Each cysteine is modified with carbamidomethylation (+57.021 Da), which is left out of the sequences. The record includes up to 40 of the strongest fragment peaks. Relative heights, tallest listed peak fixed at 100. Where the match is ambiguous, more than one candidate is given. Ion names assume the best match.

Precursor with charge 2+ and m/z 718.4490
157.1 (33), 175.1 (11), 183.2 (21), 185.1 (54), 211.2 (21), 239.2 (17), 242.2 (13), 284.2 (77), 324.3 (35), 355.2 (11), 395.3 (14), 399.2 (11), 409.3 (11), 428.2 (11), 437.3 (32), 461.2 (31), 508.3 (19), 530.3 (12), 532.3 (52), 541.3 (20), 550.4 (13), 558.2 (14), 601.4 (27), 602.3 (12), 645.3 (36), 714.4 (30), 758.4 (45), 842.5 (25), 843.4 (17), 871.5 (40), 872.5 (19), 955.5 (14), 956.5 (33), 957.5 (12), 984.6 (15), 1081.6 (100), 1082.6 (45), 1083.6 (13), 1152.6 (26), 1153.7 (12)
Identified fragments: 157.1: a2+; 185.1: b2+; 284.2: b3+; 355.2: b4+; 461.2: y5+; 532.3: y6+; 541.3: y11++; 645.3: y7+; 758.4: y8+; 871.5: y9+; 872.5: y9+ isotope; 984.6: y10+; 1081.6: y11+; 1082.6: y11+ isotope; 1152.6: y12+; 1153.7: y12+ isotope
Peptide candidates: {"ALVAPILLIAGGEAK": "high"}
PTMs: none; Formula: C67H118N16O18; Theoretical neutral mass: 1434.8810 Da; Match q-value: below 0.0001; Protein match: UDP-N-acetylmuramoylalanine--D-glutamate ligase (murD, Q10WA5); Position in protein: 339-353; Organism: Trichodesmium erythraeum; Residues the ladder does not order: A1-L2, G11-K15

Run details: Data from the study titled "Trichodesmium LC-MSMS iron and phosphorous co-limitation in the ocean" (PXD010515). Source organism: Trichodesmium erythraeum IMS101. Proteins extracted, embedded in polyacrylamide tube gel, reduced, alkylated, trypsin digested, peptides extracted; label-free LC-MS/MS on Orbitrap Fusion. Sample details: strain: IMS101. Protease for the digest: trypsin. Source instrument: Orbitrap Fusion. Expect fragment mass errors of up to 0.5 m/z.